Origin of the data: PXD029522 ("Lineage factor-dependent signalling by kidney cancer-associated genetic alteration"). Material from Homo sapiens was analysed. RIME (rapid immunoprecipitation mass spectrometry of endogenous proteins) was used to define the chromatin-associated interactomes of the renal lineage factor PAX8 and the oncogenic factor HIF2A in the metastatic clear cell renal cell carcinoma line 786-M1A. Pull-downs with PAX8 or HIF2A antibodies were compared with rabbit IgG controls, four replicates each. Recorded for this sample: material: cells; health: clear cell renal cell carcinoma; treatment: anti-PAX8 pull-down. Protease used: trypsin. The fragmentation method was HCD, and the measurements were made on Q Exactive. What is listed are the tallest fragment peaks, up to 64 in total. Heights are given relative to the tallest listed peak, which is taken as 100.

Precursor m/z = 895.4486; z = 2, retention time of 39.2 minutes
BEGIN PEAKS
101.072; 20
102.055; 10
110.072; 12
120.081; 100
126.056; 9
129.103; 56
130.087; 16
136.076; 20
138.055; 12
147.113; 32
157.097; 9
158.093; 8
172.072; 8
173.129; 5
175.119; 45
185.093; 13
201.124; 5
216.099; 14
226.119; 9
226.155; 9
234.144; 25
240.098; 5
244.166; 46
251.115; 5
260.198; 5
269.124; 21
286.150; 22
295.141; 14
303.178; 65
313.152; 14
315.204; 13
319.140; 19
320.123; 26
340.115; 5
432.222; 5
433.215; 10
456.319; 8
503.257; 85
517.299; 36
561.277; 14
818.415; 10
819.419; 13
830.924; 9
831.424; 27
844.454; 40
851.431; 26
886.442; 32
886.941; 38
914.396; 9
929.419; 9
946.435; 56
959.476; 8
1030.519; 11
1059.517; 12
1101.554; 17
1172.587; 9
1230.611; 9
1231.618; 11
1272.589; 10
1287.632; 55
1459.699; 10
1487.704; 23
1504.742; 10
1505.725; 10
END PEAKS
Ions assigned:
175.119,y1
303.178,y2
432.222,y3
503.257,y4
844.454,y7
959.476,y8
1030.519,y9
1101.554,y10
1504.742,y13
830.924,y14^2
286.150,b2
433.215,b3
561.277,b4
831.424,b7
946.435,b8
1059.517,b9
1172.587,b10
1287.632,b11
1487.704,b13
158.093,y1-NH3
269.124,b2-NH3
929.419,b8-NH3
102.055,a1
886.442,precursor-H2O^2
886.941,precursor-NH3^2
101.072,imm. Q
120.081,imm. F
Putative peptide: ERFQQAADLIDAEQR
Confidence: very strong
PTMs: none; Formula: C75H120N24O27; Monoisotopic mass: 1788.8755 Da; Precursor mass error: +4.0 ppm; Share of listed intensity explained: 58%; Cleavages seen: 14 of 14; Protein: Protein strawberry notch homolog 1 (SBNO1, A3KN83); Precursor neutral mass: 1788.883 Da; Residues the ladder does not order: none